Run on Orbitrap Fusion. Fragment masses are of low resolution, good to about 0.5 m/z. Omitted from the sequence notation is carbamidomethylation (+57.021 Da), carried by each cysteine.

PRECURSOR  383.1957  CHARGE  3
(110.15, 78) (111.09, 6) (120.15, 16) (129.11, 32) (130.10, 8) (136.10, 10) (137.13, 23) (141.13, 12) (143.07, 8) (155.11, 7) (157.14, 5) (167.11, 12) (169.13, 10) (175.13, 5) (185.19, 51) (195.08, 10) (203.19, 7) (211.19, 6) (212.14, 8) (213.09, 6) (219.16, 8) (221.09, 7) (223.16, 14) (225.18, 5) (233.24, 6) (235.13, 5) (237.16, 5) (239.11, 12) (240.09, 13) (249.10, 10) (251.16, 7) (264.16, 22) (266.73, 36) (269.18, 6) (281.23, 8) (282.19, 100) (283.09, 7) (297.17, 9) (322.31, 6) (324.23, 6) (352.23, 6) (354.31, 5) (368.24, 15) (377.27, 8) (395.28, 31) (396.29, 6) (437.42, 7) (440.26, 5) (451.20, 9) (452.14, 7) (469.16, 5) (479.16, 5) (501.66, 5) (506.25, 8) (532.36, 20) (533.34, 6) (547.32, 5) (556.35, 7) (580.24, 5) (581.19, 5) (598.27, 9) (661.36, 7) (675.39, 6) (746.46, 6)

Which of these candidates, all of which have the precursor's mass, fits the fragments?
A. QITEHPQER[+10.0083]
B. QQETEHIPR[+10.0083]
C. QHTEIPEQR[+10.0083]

B. The b and y ion matches total 2 for A, 8 for B and 3 for C.

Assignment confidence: secure
Ions assigned: 110.15 = Imm-H; 129.11 = b2++; 167.11 = y1-H2O; 185.19 = y1; 239.11 = b2-H2O; 240.09 = b2-NH3; 264.16 = y2-H2O; 266.73 = y4++; 282.19 = y2; 368.24 = b3-H2O or b6-H2O++; 395.28 = y3; 396.29 = y3 M+1; 532.36 = y4; 533.34 = y4 M+1; 598.27 = b5-H2O; 661.36 = y5